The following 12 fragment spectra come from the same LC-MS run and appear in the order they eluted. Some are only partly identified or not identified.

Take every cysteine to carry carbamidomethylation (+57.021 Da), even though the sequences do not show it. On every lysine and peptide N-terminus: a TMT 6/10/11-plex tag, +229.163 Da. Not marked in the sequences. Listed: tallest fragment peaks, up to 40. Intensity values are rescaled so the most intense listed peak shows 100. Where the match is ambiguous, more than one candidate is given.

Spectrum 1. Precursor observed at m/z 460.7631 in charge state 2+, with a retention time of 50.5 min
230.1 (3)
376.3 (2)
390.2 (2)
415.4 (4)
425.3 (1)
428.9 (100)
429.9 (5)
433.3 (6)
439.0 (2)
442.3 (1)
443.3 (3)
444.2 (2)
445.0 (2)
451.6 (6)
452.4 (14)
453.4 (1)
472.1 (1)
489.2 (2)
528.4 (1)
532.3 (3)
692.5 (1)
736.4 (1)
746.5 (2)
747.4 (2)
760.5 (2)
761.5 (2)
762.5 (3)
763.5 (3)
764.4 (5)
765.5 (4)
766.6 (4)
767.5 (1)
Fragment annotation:
m/z 746.5: b6
m/z 376.3: y3-NH3
m/z 428.9: a3
Potential peptides:
  GAVAM[Oxidation]AR	75%
  other	25%
Observed mass: 919.512 Da

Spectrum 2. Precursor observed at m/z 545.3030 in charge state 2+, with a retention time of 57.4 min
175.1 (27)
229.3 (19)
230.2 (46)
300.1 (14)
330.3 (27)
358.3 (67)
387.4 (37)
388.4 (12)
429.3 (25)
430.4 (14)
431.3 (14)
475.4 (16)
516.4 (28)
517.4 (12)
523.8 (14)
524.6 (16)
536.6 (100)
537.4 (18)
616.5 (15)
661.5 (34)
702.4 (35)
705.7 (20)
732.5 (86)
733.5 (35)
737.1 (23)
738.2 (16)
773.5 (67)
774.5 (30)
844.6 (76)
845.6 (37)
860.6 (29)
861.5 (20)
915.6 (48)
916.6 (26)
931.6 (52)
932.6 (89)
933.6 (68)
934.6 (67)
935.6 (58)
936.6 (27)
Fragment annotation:
m/z 175.1: y1 +R
m/z 661.5: y6
m/z 732.5: y7 +A
m/z 358.3: b1 +Q
m/z 429.3: b2 +A
m/z 516.4: b3 +S
m/z 702.4: b4 +W
m/z 773.5: b5 +A
m/z 844.6: b6 +A
m/z 915.6: b7 +A
m/z 229.3: y2-NH3
m/z 330.3: a1
m/z 536.6: p-H2O^2
m/z 517.4: b3 13C
m/z 733.5: y7 13C
m/z 774.5: b5 13C
m/z 845.6: b6 13C
m/z 916.6: b7 13C
Potential peptides:
  QASWAAAR	99%
Monoisotopic mass: 1088.5930 Da; Explained intensity: 53%; Observed mass: 1088.591 Da

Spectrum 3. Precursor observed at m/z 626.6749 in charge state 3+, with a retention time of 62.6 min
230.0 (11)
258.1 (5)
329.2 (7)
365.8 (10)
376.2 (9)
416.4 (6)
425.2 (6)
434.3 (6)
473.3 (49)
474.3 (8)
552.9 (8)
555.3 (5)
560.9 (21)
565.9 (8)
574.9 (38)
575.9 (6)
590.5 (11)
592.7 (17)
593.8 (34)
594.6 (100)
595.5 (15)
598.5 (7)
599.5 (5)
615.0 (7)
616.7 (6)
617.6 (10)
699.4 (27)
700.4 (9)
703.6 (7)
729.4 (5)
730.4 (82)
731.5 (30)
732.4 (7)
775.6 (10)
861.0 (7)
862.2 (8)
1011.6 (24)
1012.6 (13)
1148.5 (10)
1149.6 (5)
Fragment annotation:
m/z 376.2: y1 +K
m/z 473.3: y2 +P
m/z 730.4: y4 +PC
m/z 365.8: y4^2
m/z 434.3: y5^2 +H
m/z 590.5: y8^2 +PSQ
m/z 775.6: y11^2 +SPW
m/z 329.2: b1 +V
m/z 416.4: b2 +S
m/z 699.4: b4 +PW
m/z 1011.6: b7 +PSQ
m/z 1148.5: b8 +H
m/z 574.9: b8^2
m/z 703.6: b10^2 +PC
m/z 565.9: b8-H2O^2
m/z 474.3: y2 13C
m/z 700.4: b4 13C
m/z 731.5: y4 13C
m/z 1012.6: b7 13C
m/z 1149.6: b8 13C
Potential peptides:
  VSPWPSQHPCPK	99%
Monoisotopic mass: 1877.0024 Da; Explained intensity: 56%; Observed mass: 1877.003 Da

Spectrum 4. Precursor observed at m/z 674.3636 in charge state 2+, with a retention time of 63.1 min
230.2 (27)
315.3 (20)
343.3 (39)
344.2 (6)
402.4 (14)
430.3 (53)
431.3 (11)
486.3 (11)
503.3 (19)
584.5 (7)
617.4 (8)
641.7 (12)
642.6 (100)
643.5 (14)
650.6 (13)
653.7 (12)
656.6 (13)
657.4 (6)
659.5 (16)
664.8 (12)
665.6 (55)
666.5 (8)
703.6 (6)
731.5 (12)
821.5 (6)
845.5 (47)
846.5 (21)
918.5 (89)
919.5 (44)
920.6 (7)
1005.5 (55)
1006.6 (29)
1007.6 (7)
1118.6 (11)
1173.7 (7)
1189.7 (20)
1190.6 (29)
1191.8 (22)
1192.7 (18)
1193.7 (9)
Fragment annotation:
m/z 503.3: y5
m/z 617.4: y6 +N
m/z 821.5: y8 +GF
m/z 918.5: y9 +P
m/z 1005.5: y10 +S
m/z 343.3: b1 +L
m/z 430.3: b2 +S
m/z 584.5: b4 +PG
m/z 731.5: b5 +F
m/z 845.5: b6 +N
m/z 1173.7: b10
m/z 486.3: y5-NH3
m/z 315.3: a1
m/z 703.6: a5
m/z 402.4: a2 or y8-H2O^2
m/z 665.6: p-H2O^2
m/z 431.3: b2 13C
m/z 846.5: b6 13C
m/z 919.5: y9 13C
m/z 1006.6: y10 13C
Potential peptides:
  LSPGFNPSGSR	99%
Monoisotopic mass: 1346.7146 Da; Explained intensity: 60%; Observed mass: 1346.713 Da

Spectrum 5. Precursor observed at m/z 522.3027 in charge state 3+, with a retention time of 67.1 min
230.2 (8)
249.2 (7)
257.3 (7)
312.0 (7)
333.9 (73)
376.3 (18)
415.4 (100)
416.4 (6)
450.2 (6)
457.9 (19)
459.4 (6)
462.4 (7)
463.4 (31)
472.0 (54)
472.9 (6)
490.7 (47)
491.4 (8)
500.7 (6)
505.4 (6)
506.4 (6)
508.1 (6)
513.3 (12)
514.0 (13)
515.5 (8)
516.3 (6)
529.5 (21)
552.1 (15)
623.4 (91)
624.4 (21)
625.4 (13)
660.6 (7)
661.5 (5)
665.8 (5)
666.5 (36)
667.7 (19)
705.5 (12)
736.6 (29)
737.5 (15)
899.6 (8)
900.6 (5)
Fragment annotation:
m/z 376.3: y1 +K
m/z 463.4: y2 +S
m/z 623.4: y3 +C
m/z 736.6: y4 +I
m/z 899.6: y5 +Y
m/z 450.2: y5^2
m/z 529.5: b3 +SLV
m/z 666.5: b4 +H
m/z 333.9: b4^2
m/z 415.4: b5^2 +Y
m/z 472.0: b6^2 +I
m/z 552.1: b7^2 +C
m/z 624.4: y3 13C
m/z 667.7: b4 13C
m/z 737.5: y4 13C
m/z 900.6: y5 13C
Potential peptides:
  SLVHYICSK	99%
Monoisotopic mass: 1563.8849 Da; Explained intensity: 70%; Observed mass: 1563.886 Da

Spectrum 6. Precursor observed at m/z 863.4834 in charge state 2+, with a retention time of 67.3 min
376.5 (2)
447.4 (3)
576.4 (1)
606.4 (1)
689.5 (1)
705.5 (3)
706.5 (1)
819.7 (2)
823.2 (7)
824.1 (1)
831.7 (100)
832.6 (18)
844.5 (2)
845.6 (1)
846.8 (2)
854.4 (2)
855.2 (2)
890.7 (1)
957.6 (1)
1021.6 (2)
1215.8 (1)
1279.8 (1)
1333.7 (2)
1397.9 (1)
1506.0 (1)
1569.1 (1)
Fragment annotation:
m/z 447.4: y2 +AK
m/z 689.5: y4 +IE
m/z 606.4: b3 +VNY
m/z 705.5: b4 +V
m/z 1279.8: b9
m/z 706.5: b4 13C
Potential peptides:
  VNYVNAM[Oxidation]IEAK	90%
Monoisotopic mass: 1724.9537 Da; Explained intensity: 7%; Observed mass: 1724.952 Da

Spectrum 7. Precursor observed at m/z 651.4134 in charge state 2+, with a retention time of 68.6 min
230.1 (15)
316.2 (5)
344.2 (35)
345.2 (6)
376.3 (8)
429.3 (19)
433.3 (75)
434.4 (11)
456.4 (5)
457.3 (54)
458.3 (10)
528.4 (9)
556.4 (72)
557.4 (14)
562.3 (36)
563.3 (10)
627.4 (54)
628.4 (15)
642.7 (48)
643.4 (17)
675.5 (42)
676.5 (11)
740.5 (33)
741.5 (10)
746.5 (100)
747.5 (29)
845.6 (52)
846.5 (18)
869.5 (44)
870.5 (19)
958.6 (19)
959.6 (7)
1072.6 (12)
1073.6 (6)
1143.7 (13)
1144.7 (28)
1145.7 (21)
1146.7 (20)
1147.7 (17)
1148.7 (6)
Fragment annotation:
m/z 376.3: y1 +K
m/z 433.3: y2 +G
m/z 562.3: y3 +E
m/z 675.5: y4 +L
m/z 746.5: y5 +A
m/z 845.6: y6 +V
m/z 958.6: y7 +L
m/z 344.2: b1 +N
m/z 457.3: b2 +L
m/z 556.4: b3 +V
m/z 627.4: b4 +A
m/z 740.5: b5 +L
m/z 869.5: b6 +E
m/z 316.2: a1
m/z 429.3: a2
m/z 528.4: a3
m/z 642.7: p-H2O^2
m/z 434.4: y2 13C
m/z 458.3: b2 13C
m/z 557.4: b3 13C
m/z 563.3: y3 13C
m/z 628.4: b4 13C
m/z 676.5: y4 13C
m/z 741.5: b5 13C
m/z 747.5: y5 13C
m/z 846.5: y6 13C
m/z 870.5: b6 13C
m/z 959.6: y7 13C
Potential peptides:
  NLVALEGK	99%
Monoisotopic mass: 1300.8120 Da; Explained intensity: 84%; Observed mass: 1300.812 Da

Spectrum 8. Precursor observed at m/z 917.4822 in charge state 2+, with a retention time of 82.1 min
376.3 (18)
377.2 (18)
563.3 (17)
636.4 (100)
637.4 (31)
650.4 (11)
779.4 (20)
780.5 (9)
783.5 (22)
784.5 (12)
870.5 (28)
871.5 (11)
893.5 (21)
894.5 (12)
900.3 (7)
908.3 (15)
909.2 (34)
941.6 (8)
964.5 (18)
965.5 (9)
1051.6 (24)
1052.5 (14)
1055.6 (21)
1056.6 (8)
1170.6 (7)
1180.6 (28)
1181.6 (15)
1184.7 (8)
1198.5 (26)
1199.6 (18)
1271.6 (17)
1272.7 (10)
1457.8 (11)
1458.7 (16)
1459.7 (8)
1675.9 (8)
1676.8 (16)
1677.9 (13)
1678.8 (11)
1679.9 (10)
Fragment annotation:
m/z 376.3: y1 +K
m/z 636.4: y3 +PY
m/z 783.5: y4 +F
m/z 870.5: y5 +S
m/z 941.6: y6 +A
m/z 1055.6: y7 +N
m/z 1184.7: y8 +E
m/z 1271.6: y9 +S
m/z 1457.8: y10 +W
m/z 377.2: b1 +F
m/z 563.3: b2 +W
m/z 650.4: b3 +S
m/z 779.4: b4 +E
m/z 893.5: b5 +N
m/z 964.5: b6 +A
m/z 1051.6: b7 +S
m/z 1198.5: b8 +F
m/z 1458.7: b10 +PY
m/z 1180.6: b8-H2O
m/z 1170.6: a8
m/z 908.3: p-H2O^2
m/z 637.4: y3 13C
m/z 780.5: b4 13C
m/z 784.5: y4 13C
m/z 871.5: y5 13C
m/z 894.5: b5 13C
m/z 965.5: b6 13C
m/z 1052.5: b7 13C
m/z 1056.6: y7 13C
m/z 1199.6: b8 13C
m/z 1272.7: y9 13C
m/z 1459.7: b10 13C
Potential peptides:
  FWSENASFPYK	99%
Monoisotopic mass: 1832.9503 Da; Explained intensity: 84%; Observed mass: 1832.950 Da

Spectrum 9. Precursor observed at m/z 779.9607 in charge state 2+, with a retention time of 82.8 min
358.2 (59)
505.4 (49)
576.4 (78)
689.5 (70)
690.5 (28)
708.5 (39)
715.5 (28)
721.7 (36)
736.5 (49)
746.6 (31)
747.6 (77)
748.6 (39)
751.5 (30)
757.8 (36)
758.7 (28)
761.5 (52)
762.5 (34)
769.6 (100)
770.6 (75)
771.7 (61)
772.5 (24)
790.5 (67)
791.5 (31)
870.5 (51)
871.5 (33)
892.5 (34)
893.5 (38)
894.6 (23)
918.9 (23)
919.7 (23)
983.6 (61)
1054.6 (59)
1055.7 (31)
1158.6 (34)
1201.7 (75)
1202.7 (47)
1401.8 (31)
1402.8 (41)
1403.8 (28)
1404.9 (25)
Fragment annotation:
m/z 769.6: y7
m/z 870.5: y8 +T
m/z 983.6: y9 +L
m/z 1054.6: y10 +A
m/z 1201.7: y11 +F
m/z 358.2: b1 +Q
m/z 505.4: b2 +F
m/z 576.4: b3 +A
m/z 689.5: b4 +L
m/z 790.5: b5 +T
m/z 1158.6: b9
m/z 751.5: y7-H2O
m/z 690.5: b4 13C
m/z 791.5: b5 13C
m/z 871.5: y8 13C
m/z 1055.7: y10 13C
m/z 1202.7: y11 13C
Potential peptides:
  QFALTPAAELLR	99%
Monoisotopic mass: 1557.9082 Da; Explained intensity: 51%; Observed mass: 1557.907 Da

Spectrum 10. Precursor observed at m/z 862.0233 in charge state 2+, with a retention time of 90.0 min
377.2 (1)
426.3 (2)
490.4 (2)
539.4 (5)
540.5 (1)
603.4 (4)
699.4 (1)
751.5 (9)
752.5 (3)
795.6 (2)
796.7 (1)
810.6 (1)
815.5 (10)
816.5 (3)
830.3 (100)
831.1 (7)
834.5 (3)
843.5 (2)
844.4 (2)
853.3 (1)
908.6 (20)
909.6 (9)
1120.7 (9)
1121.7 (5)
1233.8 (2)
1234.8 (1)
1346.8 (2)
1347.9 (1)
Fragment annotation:
m/z 908.6: y8
m/z 1120.7: y10 +PD
m/z 1233.8: y11 +L
m/z 377.2: b1 +M[Oxidation]
m/z 603.4: b3 +IL
m/z 815.5: b5 +PD
m/z 816.5: b5 13C
m/z 909.6: y8 13C
m/z 1121.7: y10 13C
m/z 1234.8: y11 13C
Potential peptides:
  M[Oxidation]ILPDLPLPTVIR	90%
Monoisotopic mass: 1722.0317 Da; Explained intensity: 31%; Observed mass: 1722.032 Da

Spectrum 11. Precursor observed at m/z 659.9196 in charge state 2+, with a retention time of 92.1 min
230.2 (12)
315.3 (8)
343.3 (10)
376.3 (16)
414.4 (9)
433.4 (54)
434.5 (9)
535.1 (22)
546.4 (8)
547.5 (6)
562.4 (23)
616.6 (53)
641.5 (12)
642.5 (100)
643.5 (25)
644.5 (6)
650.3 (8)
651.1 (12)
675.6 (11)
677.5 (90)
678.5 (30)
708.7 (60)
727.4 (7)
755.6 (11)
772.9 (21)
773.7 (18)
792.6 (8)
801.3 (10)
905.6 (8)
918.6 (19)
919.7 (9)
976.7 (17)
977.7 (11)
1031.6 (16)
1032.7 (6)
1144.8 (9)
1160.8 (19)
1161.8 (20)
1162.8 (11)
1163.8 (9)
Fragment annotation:
m/z 677.5: y5
m/z 792.6: y6 +D
m/z 905.6: y7 +L
m/z 976.7: y8 +A
m/z 343.3: b1 +I
m/z 414.4: b2 +A
m/z 642.5: b4 +LD
m/z 755.6: b5 +L
m/z 918.6: b6 +Y
m/z 1031.6: b7 +I
m/z 1144.8: b8 +L
m/z 546.4: y4-H2O
m/z 315.3: a1
m/z 651.1: p-H2O^2
m/z 643.5: b4 13C
m/z 678.5: y5 13C
m/z 919.7: b6 13C
m/z 977.7: y8 13C
m/z 1032.7: b7 13C
Potential peptides:
  IALDLYILR	99%
Monoisotopic mass: 1317.8223 Da; Explained intensity: 50%; Observed mass: 1317.825 Da

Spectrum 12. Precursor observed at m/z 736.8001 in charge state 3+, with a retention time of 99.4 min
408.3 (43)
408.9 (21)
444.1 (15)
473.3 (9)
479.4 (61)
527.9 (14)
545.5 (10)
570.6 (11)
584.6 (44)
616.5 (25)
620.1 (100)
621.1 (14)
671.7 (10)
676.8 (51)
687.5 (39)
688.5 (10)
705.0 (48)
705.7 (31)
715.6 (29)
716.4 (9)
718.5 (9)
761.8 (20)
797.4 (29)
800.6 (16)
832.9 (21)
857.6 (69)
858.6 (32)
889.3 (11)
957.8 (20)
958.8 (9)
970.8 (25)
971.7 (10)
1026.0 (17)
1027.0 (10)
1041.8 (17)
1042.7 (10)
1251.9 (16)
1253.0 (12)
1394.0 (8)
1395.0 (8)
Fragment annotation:
m/z 545.5: y5
m/z 616.5: y6 +A
m/z 687.5: y7 +A
m/z 800.6: y8 +L
m/z 857.6: y9 +G
m/z 970.8: y10 +I
m/z 1041.8: y11 +A
m/z 1251.9: y13 +PL
m/z 1394.0: y15 +AA
m/z 408.3: b3^2 +LKD
m/z 444.1: b4^2 +A
m/z 957.8: b5 +A
m/z 479.4: b5^2
m/z 527.9: b6^2 +P
m/z 584.6: b7^2 +L
m/z 620.1: b8^2 +A
m/z 676.8: b9^2 +I
m/z 705.0: b10^2 +G
m/z 761.8: b11^2 +L
m/z 797.4: b12^2 +A
m/z 832.9: b13^2 +A
m/z 889.3: b14^2 +L
m/z 688.5: y7 13C
m/z 858.6: y9 13C
m/z 958.8: b5 13C
m/z 971.7: y10 13C
m/z 1042.7: y11 13C
m/z 1253.0: y13 13C
m/z 1395.0: y15 13C
Potential peptides:
  LKDAAPLAIGLAALLGSR	99%
Monoisotopic mass: 2207.3771 Da; Explained intensity: 82%; Observed mass: 2207.378 Da

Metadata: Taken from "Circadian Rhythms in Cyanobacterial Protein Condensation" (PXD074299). Sample source (organism): Synechococcus elongatus PCC 7942 = FACHB-805. Recorded for this sample: strain: PCC 7942; time: dusk; extract: insoluble pellet fraction. The proteins were cleaved with trypsin. Instrument = Orbitrap Fusion Lumos; fragmentation = CID. Fragment tolerance: 0.5 m/z.